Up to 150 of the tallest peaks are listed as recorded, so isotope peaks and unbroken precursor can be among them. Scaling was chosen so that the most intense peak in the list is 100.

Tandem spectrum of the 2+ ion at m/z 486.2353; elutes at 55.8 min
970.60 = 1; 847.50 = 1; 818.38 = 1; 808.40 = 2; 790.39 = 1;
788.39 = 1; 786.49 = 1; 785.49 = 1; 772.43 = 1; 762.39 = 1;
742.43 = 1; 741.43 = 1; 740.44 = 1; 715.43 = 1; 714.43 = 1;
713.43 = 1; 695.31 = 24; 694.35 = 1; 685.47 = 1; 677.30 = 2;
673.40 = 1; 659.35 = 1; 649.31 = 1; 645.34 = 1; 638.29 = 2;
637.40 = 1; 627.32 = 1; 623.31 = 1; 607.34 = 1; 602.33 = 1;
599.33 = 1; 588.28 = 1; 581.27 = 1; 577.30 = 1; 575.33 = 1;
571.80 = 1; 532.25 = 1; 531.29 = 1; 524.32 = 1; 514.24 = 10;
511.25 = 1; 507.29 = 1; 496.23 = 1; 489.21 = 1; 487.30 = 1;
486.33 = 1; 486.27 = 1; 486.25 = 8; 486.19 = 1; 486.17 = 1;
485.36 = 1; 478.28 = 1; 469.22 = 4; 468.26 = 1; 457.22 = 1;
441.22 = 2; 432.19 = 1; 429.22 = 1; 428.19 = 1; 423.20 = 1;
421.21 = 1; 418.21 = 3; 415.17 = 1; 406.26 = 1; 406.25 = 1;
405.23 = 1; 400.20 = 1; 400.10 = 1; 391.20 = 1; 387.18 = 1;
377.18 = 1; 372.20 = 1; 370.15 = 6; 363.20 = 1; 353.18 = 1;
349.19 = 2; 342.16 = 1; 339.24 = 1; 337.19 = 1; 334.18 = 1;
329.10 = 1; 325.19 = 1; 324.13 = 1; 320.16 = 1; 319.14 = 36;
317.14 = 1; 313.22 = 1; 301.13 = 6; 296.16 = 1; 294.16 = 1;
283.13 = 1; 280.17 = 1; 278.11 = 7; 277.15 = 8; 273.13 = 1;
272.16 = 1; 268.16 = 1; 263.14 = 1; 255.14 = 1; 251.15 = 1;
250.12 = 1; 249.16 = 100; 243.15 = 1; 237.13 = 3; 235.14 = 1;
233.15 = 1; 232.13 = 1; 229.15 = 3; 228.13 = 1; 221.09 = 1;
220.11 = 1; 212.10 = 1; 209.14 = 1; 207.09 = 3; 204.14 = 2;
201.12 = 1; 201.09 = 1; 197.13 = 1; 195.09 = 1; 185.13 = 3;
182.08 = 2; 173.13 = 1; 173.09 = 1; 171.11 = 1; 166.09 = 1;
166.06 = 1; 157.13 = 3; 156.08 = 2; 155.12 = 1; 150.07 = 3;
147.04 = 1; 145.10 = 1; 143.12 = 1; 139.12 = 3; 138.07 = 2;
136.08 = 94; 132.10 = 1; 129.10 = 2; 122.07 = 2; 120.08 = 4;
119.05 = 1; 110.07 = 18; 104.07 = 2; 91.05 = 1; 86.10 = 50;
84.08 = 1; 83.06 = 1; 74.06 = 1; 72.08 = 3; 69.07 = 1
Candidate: YIGGYVHY
Probability: 99%
Mods: none
Formula: C48H62N10O12
Explained intensity: 76%
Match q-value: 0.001
Organism: Homo sapiens
Observed mass: 970.456 Da
Annotation: immonium V = 72.08 | immonium L/I = 86.10 | immonium H = 110.07 | immonium Y = 136.08 | internal-IG-28 = 143.12 | internal-IG = 171.11 | y1 = 182.08 | internal-VH-28 = 209.14 | internal-GY = 221.09 | internal-IGG = 228.13 | internal-YV-28 = 235.14 | internal-VH = 237.13 | a2 = 249.16 | internal-YV = 263.14 | b2 = 277.15 | internal-GGY = 278.11 | y2-18 = 301.13 | y2 = 319.14 | internal-GYV = 320.16 | b3 = 334.18 | a4 = 363.20 | internal-GGYV = 377.18 | b4 = 391.20 | y3-18 = 400.20 | y3 = 418.21 | internal-GYVH = 457.22 | y4 = 581.27 | y5 = 638.29 | y6 = 695.31 | a7 = 762.39 | b7 = 790.39 | y7 = 808.40

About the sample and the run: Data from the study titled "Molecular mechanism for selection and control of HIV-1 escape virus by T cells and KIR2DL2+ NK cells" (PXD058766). The study's record names Homo sapiens and Human immunodeficiency virus 1. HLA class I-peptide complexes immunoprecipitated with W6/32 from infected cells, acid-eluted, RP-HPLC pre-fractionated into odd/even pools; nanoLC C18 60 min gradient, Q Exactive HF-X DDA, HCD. Sample conditions: strain: CD4.221-C*12:02; material: B lymphoblastoid cells; treatment: HIV-1 NL4-3 infection; genotype: virus wild type; time: 3 days post infection; extract: HLA class I peptides (W6/32 immunoprecipitation); fraction: odd fraction pool. Enzyme field: none; sample not digested.